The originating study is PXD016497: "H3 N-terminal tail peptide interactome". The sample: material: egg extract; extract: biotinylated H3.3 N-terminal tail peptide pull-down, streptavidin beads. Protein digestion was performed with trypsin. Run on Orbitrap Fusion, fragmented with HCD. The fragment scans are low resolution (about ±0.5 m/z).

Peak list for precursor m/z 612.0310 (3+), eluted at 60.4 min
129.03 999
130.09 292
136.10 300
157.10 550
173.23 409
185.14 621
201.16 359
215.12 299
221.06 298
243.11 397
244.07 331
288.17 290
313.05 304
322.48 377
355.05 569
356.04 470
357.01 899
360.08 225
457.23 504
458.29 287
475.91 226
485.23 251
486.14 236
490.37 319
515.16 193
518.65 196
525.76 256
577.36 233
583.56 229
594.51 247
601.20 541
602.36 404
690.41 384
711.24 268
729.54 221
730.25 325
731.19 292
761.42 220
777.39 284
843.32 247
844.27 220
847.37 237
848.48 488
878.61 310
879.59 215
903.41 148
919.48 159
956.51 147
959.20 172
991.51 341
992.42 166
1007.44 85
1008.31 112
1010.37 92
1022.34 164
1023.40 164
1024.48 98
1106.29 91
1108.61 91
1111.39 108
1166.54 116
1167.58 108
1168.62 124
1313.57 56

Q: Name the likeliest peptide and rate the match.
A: {"ALQLNKPIILEGSPGVGK": "confident"}

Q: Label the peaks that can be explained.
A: y1-H2O (129.03), a2 (157.10), b2 (185.14), b3 (313.05), y4 (360.08), y5 (457.23), y12 2+ (583.56), y7 (601.20), y8 (730.25), y15 2+ (761.42), y9 (843.32), y10 (956.51), b9 (991.51), b9 isotope (992.42), y12 (1166.54), y12 isotope (1167.58)

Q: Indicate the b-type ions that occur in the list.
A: b2, b3 and b9.